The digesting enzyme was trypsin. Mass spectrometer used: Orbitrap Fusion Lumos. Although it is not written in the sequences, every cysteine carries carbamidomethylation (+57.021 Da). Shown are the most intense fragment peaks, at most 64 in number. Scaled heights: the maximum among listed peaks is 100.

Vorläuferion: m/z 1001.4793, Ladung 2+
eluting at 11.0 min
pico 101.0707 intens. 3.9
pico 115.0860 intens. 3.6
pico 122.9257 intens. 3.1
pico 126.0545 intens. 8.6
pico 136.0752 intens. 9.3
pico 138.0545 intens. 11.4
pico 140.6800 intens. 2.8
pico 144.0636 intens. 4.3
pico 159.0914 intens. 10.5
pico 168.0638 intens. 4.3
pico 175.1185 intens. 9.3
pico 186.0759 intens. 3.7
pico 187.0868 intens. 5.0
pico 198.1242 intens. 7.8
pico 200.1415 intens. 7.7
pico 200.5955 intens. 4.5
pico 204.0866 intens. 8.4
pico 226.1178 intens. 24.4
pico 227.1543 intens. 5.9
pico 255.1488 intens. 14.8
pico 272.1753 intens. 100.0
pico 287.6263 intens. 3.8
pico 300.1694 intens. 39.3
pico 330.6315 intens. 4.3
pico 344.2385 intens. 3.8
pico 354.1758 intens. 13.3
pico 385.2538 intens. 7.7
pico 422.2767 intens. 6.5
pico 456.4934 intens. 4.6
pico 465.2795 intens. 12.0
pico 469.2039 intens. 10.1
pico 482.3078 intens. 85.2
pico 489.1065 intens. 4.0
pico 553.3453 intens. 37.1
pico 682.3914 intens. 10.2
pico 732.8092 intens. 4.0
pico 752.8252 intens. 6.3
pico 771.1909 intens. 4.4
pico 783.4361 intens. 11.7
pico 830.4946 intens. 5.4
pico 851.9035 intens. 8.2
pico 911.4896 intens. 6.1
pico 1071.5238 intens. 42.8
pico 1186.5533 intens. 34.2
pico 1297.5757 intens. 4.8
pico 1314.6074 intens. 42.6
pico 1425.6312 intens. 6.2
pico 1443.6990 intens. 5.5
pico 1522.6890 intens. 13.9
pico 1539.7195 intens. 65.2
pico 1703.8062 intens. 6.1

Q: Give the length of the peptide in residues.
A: Number of residues: 16.

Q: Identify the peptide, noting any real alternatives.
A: WIYPQQDCQTEAPPLR
Estimated probability: 99%

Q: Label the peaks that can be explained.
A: 101.0707 (Imm-Q); 136.0752 (Imm-Y); 159.0914 (Imm-W); 175.1185 (y1); 198.1242 (int(PQ-28)); 226.1178 (int(PQ)); 272.1753 (a2); 300.1694 (b2); 354.1758 (int(PQQ)); 385.2538 (y3); 465.2795 (y4-17); 469.2039 (int(PQQD)); 482.3078 (y4); 553.3453 (y5); 682.3914 (y6); 783.4361 (y7); 851.9035 (y14^2); 911.4896 (y8); 1071.5238 (y9); 1186.5533 (y10); 1297.5757 (y11-17); 1314.6074 (y11); 1425.6312 (y12-17); 1522.6890 (y13-17); 1539.7195 (y13)

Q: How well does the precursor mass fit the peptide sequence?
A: Expected m/z 1001.4780; deviation +1.3 ppm.

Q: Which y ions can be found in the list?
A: y1, y3, y4, y5, y6, y7, y8, y9, y10, y11, y13 and y14.